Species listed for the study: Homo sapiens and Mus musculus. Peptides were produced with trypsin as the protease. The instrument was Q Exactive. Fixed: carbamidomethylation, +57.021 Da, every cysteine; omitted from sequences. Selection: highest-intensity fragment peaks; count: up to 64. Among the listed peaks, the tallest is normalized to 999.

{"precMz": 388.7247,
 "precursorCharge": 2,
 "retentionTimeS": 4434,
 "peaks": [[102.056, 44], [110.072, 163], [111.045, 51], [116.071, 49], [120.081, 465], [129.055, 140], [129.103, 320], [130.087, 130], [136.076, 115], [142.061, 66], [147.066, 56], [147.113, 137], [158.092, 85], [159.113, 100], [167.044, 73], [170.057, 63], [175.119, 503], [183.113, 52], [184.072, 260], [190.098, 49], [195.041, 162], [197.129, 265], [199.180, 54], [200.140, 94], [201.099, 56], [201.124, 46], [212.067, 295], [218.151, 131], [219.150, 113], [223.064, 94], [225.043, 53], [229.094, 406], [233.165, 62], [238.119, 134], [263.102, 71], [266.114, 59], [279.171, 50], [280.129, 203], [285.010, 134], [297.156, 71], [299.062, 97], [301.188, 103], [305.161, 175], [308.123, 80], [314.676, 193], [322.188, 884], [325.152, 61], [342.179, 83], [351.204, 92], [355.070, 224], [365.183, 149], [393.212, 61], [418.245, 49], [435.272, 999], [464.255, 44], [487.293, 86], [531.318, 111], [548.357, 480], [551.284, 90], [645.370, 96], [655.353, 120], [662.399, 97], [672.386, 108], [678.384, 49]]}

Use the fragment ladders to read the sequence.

The precursor m/z of 388.7247 at charge 2+ translates to a neutral mass of 775.435 Da.

Reading the y ions from the C-terminus, with water plus a proton (19.018) as the start:
y1 175.119: +156.101 = R
y2 322.188: +147.069 = F
y3 435.272: +113.084 = L/I
y4 548.357: +113.085 = L/I
y? 662.399: +114.042 = tentatively N, or G + G
Subtracting the last y ion from MH+: 114.04 = N

b ions read from the N-terminal end; the starting point is a proton (1.007):
b? 229.094: +228.087 = tentatively M + P, or N + N, order unknown
b? 342.179: +113.085 = L/I
Taking water and the last b ion from MH+ leaves 416.25 = a stretch of undetermined residues

So far the sequence reads N[114.042 Da]LLFR, with masses in place of the unread parts. Read L as L or I.

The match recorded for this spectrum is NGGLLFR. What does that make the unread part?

114.042 Da is GG, whose residues add up to 114.043.
The peptide's calculated mass is 775.434 Da.

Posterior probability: 95%
Fragment assignments:
- 435.27: y3
- 322.19: y2
- 175.12: y1
- 548.36: y4
- 120.08: imm. F
- 229.09: b3
- 212.07: b3-17
- 305.16: y2-17
- 662.40: y6
- 645.37: y6-17
- 158.09: y1-17
- 342.18: b4
- 325.15: b4-17
- 201.10: a3
- 418.25: y3-17